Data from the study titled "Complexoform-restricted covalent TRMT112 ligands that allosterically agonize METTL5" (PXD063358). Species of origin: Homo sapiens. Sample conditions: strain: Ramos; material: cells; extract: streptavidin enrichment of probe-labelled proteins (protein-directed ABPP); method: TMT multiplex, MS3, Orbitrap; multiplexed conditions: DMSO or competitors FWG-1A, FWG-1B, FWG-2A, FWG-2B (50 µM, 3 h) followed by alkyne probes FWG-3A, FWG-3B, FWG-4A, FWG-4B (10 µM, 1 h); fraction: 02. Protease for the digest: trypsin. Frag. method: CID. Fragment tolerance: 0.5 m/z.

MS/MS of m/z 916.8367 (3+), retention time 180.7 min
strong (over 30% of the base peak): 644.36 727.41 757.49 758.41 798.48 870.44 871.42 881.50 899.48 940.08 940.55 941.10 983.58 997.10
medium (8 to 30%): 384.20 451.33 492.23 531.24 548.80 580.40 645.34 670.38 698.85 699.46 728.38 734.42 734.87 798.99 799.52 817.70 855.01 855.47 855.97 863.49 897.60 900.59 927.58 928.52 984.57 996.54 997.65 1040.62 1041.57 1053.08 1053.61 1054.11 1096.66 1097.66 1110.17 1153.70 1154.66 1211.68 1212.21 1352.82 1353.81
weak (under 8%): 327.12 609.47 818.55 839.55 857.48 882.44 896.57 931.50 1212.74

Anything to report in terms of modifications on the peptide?
Yes. Reportable: acetylation on the N-terminus, oxidation on M6, oxidation on M23 and a TMTpro tag on K25.

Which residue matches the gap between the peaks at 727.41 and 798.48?
The distance between the peaks is 71.07, which fits the residue mass of alanine (A), 71.04.

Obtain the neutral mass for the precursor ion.
2747.488 Da, where the mass equals 3 times (m/z − 1.00728).

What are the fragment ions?
y1 (451.33), y2 (580.40), y3 (727.41), y4 (798.48), y6 (983.58), y7 (1096.66), y7²⁺ (548.80), y10²⁺ (670.38), y12²⁺ (734.87), y14²⁺ (855.01), y16²⁺ (940.08), y17²⁺ (996.54), y18²⁺ (1053.08), y21²⁺ (1211.68), b4 (327.12), b5 (384.20), b6 (531.24), b7 (644.36), b8 (757.49), b9 (870.44), b10 (927.58), b11 (1040.62), b12 (1153.70), b14 (1352.82), b7+i (645.34), y3+i (728.38), b8+i (758.41), b9+i (871.42), b10+i (928.52), y6+i (984.57), b11+i (1041.57), y7+i (1097.66), b12+i (1154.66), b14+i (1353.81)

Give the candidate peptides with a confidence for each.
[Acetyl]-AAAAGM[Oxidation]LLLGLLQAGGSVLGQAM[Oxidation]EK[TMTpro] [near certain]

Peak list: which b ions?
b4, b5, b6, b7, b8, b9, b10, b11, b12 and b14.

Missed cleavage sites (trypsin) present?
No, none.

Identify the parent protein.
Lanosterol 14-alpha demethylase (CYP51A1, Q16850), residues 2 to 26.